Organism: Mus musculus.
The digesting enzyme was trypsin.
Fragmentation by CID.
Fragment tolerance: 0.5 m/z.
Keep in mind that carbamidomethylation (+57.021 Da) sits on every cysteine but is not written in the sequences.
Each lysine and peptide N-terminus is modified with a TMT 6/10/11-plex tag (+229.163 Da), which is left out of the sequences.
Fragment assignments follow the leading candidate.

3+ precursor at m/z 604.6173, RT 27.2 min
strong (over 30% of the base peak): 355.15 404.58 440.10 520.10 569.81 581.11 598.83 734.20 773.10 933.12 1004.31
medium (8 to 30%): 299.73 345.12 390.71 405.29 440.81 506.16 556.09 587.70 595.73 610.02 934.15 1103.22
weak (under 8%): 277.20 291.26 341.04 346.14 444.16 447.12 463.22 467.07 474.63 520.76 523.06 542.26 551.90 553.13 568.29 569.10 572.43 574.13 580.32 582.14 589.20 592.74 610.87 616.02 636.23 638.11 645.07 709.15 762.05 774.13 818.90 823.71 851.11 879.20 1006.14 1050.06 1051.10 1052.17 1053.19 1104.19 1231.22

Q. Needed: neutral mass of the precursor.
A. First m/z − 1.00728, then × 3: 1810.830 Da.

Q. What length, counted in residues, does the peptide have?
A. Its length is 13 residues.

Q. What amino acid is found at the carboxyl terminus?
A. Residue: arginine (R).

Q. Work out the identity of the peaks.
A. 355.15 = b4 2+, 1004.31 = y8, 404.58 = b5 2+, 440.10 = b6 2+, 933.12 = y7, 581.11 = b3, 520.10 = b7 2+, 773.10 = y6, 734.20 = y12 2+, 345.12 = b1, 610.02 = y5, 1103.22 = y9, 934.15 = y7 isotope, 444.16 = b2, 467.07 = y7 2+, 523.06 = y4, 582.14 = b3 isotope, 616.02 = y10 2+, 645.07 = b9 2+, 709.15 = b4, 774.13 = y6 isotope, 879.20 = b6, 1104.19 = y9 isotope, 610.87 = y5 isotope

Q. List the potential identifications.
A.
- DVHQVACYSCTSR 99%

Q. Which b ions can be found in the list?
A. b1, b2, b3, b4, b5, b6, b7 and b9.

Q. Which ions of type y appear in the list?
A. y4, y5, y6, y7, y8, y9, y10 and y12.

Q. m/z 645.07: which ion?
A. m/z 645.07 is assigned as b9 2+, that is, the first 9 residues (DVHQVACYS), charge 2+.